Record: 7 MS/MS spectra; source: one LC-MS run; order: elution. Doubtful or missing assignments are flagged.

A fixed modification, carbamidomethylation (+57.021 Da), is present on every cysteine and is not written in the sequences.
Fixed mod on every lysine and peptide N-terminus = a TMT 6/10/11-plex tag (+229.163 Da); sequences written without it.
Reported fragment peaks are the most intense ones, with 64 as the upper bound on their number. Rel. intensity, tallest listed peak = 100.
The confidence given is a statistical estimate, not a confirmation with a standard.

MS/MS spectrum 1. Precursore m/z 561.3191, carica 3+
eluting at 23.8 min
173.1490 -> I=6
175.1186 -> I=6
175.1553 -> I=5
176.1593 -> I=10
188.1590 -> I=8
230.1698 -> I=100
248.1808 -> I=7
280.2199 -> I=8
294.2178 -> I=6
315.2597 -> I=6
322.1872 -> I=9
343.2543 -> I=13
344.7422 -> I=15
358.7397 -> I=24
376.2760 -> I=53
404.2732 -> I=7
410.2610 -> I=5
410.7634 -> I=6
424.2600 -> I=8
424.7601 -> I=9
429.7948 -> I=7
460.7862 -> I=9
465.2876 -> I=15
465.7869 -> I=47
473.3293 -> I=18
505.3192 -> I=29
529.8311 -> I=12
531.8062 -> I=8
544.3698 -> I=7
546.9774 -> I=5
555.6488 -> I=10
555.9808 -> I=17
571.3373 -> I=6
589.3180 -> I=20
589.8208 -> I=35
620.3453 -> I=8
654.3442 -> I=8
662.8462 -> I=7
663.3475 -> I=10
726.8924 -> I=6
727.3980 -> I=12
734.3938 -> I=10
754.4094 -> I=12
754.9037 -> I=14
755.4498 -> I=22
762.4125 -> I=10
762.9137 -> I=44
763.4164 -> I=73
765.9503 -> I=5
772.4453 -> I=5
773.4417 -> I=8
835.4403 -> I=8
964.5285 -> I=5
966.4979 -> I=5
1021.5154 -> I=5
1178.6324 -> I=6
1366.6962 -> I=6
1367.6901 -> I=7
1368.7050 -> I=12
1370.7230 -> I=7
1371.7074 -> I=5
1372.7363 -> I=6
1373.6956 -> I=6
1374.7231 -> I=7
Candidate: KEMTNDEK
Posterior probability: 99%
Other contenders: nothing close
Precursor mass error: +1.8 ppm | Bond coverage: 7 of 7 | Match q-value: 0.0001
Marked peaks: {"230.1698": "whole tag", "376.2760": "y1", "505.3192": "y2", "358.7397": "b2²⁺", "589.3180": "b6²⁺", "555.9808": "parent-NH3³⁺+i", "734.3938": "y4", "555.6488": "parent-NH3³⁺", "835.4403": "y5", "620.3453": "y3", "424.2600": "b3²⁺", "531.8062": "b5²⁺", "294.2178": "b1²⁺"}

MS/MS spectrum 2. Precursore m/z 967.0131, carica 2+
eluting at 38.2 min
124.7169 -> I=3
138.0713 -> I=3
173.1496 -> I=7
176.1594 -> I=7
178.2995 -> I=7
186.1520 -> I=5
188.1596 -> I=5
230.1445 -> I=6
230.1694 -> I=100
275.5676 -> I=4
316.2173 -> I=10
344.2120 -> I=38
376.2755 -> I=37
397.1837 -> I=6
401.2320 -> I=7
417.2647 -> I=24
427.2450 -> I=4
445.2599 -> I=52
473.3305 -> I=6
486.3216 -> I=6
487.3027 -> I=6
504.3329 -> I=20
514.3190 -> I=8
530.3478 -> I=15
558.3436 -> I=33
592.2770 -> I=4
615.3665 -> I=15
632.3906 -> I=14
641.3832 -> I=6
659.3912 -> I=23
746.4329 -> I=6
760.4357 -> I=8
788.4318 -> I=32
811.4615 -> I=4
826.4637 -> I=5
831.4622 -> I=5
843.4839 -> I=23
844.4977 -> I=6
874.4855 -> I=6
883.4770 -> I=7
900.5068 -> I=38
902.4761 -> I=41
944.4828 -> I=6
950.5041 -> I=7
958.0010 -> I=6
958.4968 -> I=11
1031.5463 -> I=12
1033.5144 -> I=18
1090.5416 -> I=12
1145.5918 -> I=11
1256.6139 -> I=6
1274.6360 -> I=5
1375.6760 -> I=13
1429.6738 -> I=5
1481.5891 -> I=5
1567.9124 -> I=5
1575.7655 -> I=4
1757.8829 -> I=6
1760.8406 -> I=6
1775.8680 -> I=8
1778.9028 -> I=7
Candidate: NTLTENMGPNQQK
Posterior probability: 99%
Other contenders: nothing close
Precursor mass error: -1.2 ppm | Bond coverage: 12 of 12 | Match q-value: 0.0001
Marked peaks: {"230.1694": "whole tag", "445.2599": "b2", "902.4761": "b6", "344.2120": "b1", "900.5068": "y6", "376.2755": "y1", "558.3436": "b3", "788.4318": "b5", "417.2647": "a2", "843.4839": "y5", "659.3912": "b4", "504.3329": "y2", "1033.5144": "b7", "615.3665": "y3-NH3", "530.3478": "a3", "632.3906": "y3", "1375.6760": "y10", "1090.5416": "b8", "1031.5463": "y7", "1145.5918": "y8", "958.4968": "parent-NH3²⁺", "316.2173": "a1", "760.4357": "a5", "883.4770": "y6-NH3", "486.3216": "y2-H2O", "397.1837": "int. GPNQ", "746.4329": "y4", "487.3027": "y2-NH3", "874.4855": "a6", "1256.6139": "y9-H2O", "958.0010": "parent-H2O²⁺", "641.3832": "b4-H2O", "826.4637": "y5-NH3", "1274.6360": "y9", "427.2450": "b2-H2O"}

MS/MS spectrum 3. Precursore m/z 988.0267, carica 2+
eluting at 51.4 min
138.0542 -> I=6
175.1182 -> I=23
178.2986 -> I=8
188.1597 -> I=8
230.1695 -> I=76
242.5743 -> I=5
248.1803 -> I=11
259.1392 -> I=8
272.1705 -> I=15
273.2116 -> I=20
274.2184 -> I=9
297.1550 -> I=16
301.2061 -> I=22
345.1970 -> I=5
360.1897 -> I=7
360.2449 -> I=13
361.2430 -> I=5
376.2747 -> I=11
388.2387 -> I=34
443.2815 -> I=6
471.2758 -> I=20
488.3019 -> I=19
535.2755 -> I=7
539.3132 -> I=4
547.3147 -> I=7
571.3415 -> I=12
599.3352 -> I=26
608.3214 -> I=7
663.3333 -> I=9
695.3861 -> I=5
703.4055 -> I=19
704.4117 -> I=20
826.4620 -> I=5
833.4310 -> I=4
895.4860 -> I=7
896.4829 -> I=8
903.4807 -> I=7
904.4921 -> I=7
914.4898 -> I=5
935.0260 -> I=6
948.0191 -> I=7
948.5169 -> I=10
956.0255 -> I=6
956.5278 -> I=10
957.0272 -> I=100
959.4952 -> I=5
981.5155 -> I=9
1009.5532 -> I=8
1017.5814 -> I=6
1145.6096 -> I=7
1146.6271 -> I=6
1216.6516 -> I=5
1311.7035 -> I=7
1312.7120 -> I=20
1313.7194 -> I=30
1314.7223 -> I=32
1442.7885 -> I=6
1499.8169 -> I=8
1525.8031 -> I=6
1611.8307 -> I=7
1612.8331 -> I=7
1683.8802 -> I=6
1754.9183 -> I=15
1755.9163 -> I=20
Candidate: ASM[+15.9949]QPAQIAEGVGITTR
Posterior probability: 99%
Other contenders: nothing close
Precursor mass error: -0.9 ppm | Bond coverage: 9 of 16 | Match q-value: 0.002
Marked peaks: {"230.1695": "whole tag", "388.2387": "b2", "1314.7223": "y13+2i", "1313.7194": "y13+i", "599.3352": "y12-H2O²⁺", "175.1182": "y1", "301.2061": "b1", "1312.7120": "y13", "273.2116": "a1", "471.2758": "b3-CH4SO", "703.4055": "y7", "297.1550": "int. QPA", "360.2449": "a2", "956.5278": "parent-CH4SO²⁺+i", "663.3333": "b4", "896.4829": "b7-CH4SO+i", "259.1392": "y2-NH3", "547.3147": "y5", "904.4921": "y9+i", "360.1897": "y3-NH3", "895.4860": "b7-CH4SO", "903.4807": "y9", "535.2755": "b3", "956.0255": "parent-CH4SO²⁺", "959.4952": "b7"}

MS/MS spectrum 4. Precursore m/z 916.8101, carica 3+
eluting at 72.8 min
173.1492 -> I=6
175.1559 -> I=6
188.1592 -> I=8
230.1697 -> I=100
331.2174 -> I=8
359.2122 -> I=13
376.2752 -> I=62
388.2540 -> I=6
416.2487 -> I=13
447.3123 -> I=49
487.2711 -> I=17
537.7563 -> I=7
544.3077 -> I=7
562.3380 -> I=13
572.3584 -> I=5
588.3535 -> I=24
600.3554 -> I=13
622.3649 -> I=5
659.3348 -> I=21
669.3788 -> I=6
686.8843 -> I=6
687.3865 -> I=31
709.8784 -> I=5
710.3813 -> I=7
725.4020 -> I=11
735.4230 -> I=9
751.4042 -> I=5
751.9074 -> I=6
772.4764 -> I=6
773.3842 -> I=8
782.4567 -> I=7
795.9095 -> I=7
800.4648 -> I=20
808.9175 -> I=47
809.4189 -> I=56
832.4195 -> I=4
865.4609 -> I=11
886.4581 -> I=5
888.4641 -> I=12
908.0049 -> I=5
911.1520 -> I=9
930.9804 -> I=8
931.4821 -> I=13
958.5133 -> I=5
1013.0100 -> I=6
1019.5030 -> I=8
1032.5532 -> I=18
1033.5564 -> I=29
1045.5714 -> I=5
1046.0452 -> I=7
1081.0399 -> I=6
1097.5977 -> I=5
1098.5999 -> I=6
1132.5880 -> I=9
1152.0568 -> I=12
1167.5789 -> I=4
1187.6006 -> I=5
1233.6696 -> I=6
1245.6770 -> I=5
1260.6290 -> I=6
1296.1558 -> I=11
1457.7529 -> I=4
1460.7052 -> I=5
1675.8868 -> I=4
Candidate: WQDNIKEEDIMYYDAK
Posterior probability: 99%
Other contenders: nothing close
Precursor mass error: -0.0 ppm | Bond coverage: 15 of 15 | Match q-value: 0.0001
Marked peaks: {"230.1697": "whole tag", "376.2752": "y1", "809.4189": "b9²⁺+i", "447.3123": "y2", "808.9175": "b9²⁺", "659.3348": "b3", "931.4821": "b11²⁺+i", "562.3380": "y3", "416.2487": "b1", "888.4641": "y5", "865.4609": "b10²⁺", "725.4020": "y4", "1132.5880": "y7", "1019.5030": "y6", "930.9804": "b11²⁺", "773.3842": "b4", "544.3077": "b2", "686.8843": "b7²⁺", "751.9074": "b8²⁺+i", "388.2540": "a1", "886.4581": "b5", "622.3649": "b6²⁺", "751.4042": "b8²⁺"}

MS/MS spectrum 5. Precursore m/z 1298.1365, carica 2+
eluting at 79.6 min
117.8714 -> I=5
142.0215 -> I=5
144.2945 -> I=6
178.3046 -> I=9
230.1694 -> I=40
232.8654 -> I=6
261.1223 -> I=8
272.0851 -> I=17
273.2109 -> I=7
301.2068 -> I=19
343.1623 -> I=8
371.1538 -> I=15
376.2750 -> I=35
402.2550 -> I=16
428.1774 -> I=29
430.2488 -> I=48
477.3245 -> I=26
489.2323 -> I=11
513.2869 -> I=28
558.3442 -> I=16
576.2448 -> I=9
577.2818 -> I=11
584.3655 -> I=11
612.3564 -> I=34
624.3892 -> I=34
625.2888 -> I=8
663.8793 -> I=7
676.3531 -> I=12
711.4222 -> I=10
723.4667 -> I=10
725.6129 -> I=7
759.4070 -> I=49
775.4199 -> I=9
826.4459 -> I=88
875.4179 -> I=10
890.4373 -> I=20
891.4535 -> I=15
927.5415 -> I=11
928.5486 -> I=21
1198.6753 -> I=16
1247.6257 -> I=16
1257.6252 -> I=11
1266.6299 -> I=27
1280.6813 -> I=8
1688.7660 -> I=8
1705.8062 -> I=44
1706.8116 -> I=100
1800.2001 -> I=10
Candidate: AEM[+15.9949]VVDPETMPYLDIANQTGR
Posterior probability: 90%
Other contenders: nothing close
Precursor mass error: +1.0 ppm | Bond coverage: 8 of 20 | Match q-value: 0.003
Marked peaks: {"826.4459": "b6-CH4SO", "759.4070": "y7", "430.2488": "b2", "1705.8062": "y15", "230.1694": "whole tag", "612.3564": "b4-CH4SO", "513.2869": "b3-CH4SO", "890.4373": "b6", "301.2068": "b1", "1247.6257": "y11", "402.2550": "a2", "676.3531": "b4", "577.2818": "b3", "489.2323": "int. PYLD", "711.4222": "b5-CH4SO", "775.4199": "b5", "1688.7660": "y15-NH3", "273.2109": "a1"}

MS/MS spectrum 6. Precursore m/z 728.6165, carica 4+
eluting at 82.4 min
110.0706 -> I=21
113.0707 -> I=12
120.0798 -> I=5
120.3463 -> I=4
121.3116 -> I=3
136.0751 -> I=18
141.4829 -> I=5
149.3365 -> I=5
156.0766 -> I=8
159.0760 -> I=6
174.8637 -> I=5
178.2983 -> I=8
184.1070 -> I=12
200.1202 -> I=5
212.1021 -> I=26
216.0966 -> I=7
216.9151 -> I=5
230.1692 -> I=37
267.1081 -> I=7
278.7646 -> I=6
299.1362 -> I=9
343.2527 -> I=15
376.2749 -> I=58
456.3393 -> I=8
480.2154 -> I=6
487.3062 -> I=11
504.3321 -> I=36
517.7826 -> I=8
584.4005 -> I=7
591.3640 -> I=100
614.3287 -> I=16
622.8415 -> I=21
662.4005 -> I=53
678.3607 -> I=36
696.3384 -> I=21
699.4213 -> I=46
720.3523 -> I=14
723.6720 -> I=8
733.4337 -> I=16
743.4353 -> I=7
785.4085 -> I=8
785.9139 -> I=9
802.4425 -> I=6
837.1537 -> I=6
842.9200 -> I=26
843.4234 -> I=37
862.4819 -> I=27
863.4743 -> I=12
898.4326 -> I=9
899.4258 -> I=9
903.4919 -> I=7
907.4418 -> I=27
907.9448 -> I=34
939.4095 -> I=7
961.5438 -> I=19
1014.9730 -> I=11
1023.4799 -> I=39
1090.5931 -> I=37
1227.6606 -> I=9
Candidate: ILQDYVEHQVDDEMM[+15.9949]SAASQK
Posterior probability: 50%
Other contenders: ILQDYVEHQVDDEM[+15.9949]MSAASQK (prob. 40%)
Marked peaks, assuming the first: {"591.3640": "y3", "376.2749": "y1", "662.4005": "y4", "699.4213": "b4", "230.1692": "whole tag", "843.4234": "b12²⁺+i", "1090.5931": "b7", "678.3607": "b9²⁺", "504.3321": "y2", "907.9448": "b13²⁺+i", "862.4819": "b5", "907.4418": "b13²⁺", "842.9200": "b12²⁺", "110.0706": "H immonium", "961.5438": "b6", "136.0751": "Y immonium", "614.3287": "b8²⁺", "733.4337": "y5", "343.2527": "b1", "487.3062": "y2-NH3", "785.9139": "b11²⁺+i", "1227.6606": "b8", "898.4326": "b13-H2O²⁺", "456.3393": "b2", "785.4085": "b11²⁺", "584.4005": "b3", "267.1081": "int. EH", "216.0966": "int. SQ", "480.2154": "int. HQVD", "159.0760": "int. SA"}

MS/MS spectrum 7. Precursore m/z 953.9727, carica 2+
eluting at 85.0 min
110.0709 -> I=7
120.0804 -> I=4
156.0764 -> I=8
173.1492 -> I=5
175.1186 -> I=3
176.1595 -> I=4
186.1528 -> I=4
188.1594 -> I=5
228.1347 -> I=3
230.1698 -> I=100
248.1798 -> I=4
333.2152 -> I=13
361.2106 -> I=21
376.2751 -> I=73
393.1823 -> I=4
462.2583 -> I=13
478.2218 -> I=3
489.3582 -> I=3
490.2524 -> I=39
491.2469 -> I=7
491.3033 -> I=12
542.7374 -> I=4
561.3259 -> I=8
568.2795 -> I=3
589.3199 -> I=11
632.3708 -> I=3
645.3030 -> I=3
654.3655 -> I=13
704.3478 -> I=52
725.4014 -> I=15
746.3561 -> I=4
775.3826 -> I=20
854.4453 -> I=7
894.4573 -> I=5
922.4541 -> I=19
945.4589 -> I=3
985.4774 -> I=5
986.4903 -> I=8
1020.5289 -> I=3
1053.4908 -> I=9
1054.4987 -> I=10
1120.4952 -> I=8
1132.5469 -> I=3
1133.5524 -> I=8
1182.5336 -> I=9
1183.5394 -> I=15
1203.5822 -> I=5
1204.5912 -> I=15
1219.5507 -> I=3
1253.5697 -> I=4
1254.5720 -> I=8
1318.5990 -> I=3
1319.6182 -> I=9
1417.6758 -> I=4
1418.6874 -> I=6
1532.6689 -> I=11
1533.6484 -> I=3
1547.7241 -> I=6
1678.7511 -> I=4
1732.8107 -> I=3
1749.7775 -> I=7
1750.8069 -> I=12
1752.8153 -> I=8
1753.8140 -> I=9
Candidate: MEVDAFMEAYDK
Posterior probability: 99%
Other contenders: nothing close
Precursor mass error: +2.6 ppm | Bond coverage: 11 of 11 | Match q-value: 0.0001
Marked peaks: {"230.1698": "whole tag", "376.2751": "y1", "704.3478": "b4", "490.2524": "b2", "361.2106": "b1", "775.3826": "b5", "922.4541": "b6", "725.4014": "y4", "654.3655": "y3", "462.2583": "a2", "333.2152": "a1", "491.3033": "y2", "589.3199": "b3", "1054.4987": "b7+i", "1053.4908": "b7", "1182.5336": "b8", "561.3259": "a3", "854.4453": "y5", "1418.6874": "y10+i", "894.4573": "a6", "985.4774": "y6", "1203.5822": "y8", "1253.5697": "b9", "1417.6758": "y10", "120.0804": "F immonium", "945.4589": "parent-NH3²⁺", "1318.5990": "y9", "1132.5469": "y7"}

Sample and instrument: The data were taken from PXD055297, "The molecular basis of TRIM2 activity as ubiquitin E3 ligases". The study's record names Homo sapiens and Mus musculus. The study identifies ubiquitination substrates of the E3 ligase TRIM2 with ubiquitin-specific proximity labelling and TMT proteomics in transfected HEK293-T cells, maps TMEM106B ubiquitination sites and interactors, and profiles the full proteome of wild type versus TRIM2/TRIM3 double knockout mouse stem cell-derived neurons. Sample details: method: TMT isobaric labelling, high pH reversed-phase fractionation, nanoLC-MS/MS DDA; fraction: fraction 11. Proteins were subjected to digestion with trypsin. The peptide ions were fragmented by HCD.